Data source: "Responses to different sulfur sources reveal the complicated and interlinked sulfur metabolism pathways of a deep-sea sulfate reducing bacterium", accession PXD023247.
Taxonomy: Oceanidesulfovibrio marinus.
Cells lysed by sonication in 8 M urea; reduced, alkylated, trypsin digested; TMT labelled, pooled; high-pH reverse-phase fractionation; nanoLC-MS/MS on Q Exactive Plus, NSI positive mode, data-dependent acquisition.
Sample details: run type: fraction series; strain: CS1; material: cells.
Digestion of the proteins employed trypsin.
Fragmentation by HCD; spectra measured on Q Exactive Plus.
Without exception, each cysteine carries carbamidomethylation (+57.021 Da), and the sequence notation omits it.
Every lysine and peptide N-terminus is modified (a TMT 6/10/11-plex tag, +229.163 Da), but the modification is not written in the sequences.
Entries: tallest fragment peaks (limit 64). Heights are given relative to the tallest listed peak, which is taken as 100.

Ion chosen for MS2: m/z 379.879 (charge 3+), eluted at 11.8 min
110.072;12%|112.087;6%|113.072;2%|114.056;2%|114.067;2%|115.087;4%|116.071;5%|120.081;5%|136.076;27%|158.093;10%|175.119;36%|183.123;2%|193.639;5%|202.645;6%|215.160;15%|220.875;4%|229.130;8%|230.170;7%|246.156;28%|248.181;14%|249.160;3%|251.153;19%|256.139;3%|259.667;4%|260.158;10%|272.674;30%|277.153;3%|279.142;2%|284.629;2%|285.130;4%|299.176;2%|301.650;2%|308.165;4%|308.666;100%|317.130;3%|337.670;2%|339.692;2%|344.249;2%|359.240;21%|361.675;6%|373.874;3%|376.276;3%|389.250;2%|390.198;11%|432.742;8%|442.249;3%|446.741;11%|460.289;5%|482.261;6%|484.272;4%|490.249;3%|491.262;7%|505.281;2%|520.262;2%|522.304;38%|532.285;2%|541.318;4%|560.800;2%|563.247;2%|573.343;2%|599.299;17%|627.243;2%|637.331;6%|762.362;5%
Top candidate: RDDYLAR
ID confidence: 0.99
Mods: only the fixed ones; Bonds covered: 6 of 6; Precursor neutral mass: 1136.615 Da; Order taken from the database: none
Fragment matches:
immonium R-17: 112.09
immonium Y: 136.08
y1-17: 158.09
y1: 175.12
b1(2+): 193.64
y2-17: 229.13
cleaved tag: 230.17
y2: 246.16
internal YL-28: 249.16
b2(2+): 251.15
internal YL: 277.15
b3(2+): 308.67
y3: 359.24
precursor-18(3+): 373.87
b4(2+): 390.20
b5(2+): 446.74
b6(2+): 482.26
b2-17: 484.27
y4-17: 505.28
y4: 522.30
b3-17: 599.30
y5: 637.33
b4-17: 762.36